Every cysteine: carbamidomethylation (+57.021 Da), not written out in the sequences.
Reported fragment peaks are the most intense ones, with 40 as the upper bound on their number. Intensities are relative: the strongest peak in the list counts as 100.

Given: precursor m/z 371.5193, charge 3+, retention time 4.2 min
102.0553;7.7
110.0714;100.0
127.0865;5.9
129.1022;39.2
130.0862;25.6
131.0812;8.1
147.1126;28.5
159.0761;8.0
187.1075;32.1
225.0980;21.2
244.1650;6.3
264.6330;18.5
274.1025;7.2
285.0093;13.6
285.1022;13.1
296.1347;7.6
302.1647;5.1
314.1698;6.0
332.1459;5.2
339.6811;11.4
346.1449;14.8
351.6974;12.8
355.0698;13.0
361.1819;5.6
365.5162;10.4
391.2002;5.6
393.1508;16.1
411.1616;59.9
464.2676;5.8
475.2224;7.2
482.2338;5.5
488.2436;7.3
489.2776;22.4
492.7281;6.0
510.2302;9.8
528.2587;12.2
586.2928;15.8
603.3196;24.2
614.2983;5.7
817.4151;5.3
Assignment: HSADVNARDK, 99%
Mods: none
Marked peaks: 110.0714 -> H immonium | 411.1616 -> b4 | 129.1022 -> y1-H2O | 147.1126 -> y1 | 130.0862 -> y1-NH3 | 603.3196 -> y5 | 489.2776 -> y4 | 225.0980 -> b2 | 393.1508 -> b4-H2O | 586.2928 -> y5-NH3 | 351.6974 -> y6^2+ | 365.5162 -> p-H2O^3+ | 510.2302 -> b5 | 131.0812 -> internal SA-CO | 159.0761 -> internal SA | 296.1347 -> b3 | 488.2436 -> y9^2+ | 274.1025 -> internal SAD | 482.2338 -> a5 | 817.4151 -> y7 | 302.1647 -> y5^2+

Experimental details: The sample is from Homo sapiens. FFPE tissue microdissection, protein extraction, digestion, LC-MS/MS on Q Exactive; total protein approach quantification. Experimental condition: material: colorectal tissue, microdissected cells (FFPE); clinical group: adenoma. The digestion used trypsin. The data were collected using HCD fragmentation.